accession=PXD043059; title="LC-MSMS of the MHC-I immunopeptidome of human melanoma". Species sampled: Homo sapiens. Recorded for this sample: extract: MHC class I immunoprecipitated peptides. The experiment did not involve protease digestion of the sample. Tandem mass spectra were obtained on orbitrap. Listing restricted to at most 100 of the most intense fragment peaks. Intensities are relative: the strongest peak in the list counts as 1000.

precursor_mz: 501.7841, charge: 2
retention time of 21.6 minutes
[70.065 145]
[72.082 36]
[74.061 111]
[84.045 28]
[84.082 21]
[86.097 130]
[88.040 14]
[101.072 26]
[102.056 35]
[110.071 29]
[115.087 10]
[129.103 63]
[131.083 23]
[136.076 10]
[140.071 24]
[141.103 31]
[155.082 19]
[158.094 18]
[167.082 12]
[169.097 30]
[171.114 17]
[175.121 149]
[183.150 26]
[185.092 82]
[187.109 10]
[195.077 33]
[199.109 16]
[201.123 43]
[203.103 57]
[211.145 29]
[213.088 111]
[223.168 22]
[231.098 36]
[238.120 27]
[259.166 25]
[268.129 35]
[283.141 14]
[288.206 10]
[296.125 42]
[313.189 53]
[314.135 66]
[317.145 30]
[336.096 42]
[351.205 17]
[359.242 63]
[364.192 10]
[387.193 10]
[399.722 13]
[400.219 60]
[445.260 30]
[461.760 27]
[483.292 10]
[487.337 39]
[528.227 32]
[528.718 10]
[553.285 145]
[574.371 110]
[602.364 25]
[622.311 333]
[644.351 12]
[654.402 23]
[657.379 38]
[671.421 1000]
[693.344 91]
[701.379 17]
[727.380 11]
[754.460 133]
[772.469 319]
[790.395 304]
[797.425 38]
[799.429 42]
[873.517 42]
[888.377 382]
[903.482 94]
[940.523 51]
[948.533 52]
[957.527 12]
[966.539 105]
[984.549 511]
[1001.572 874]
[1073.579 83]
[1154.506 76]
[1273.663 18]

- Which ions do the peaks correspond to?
  70.065: imm(P), 74.061: imm(T), 84.045: imm(E-H2O), 84.082: imm(K-NH3), 86.097: imm(L/I), 102.056: a1, 158.094: y1-NH3, 175.121: y1, 203.103: a2, 213.088: b2-H2O, 231.098: b2, 288.206: y2, 313.189: int(PSK), 314.135: b3-H2O, 359.242: y3, 487.337: y4, 574.371: y5, 654.402: y6-NH3, 671.421: y6, 754.460: y7-H2O, 772.469: y7, 873.517: y8

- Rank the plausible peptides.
  1. ETTPSKALR - 99%

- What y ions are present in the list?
  y1, y2, y3, y4, y5, y6, y7 and y8.

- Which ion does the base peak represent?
  m/z: 671.421 | Ion: y6 | Description: the last 6 residues (PSKALR), charge 1+

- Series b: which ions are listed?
  b2.

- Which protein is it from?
  Zinc finger and BTB domain-containing protein 34 (ZBTB34, Q8NCN2), residues 183 to 191.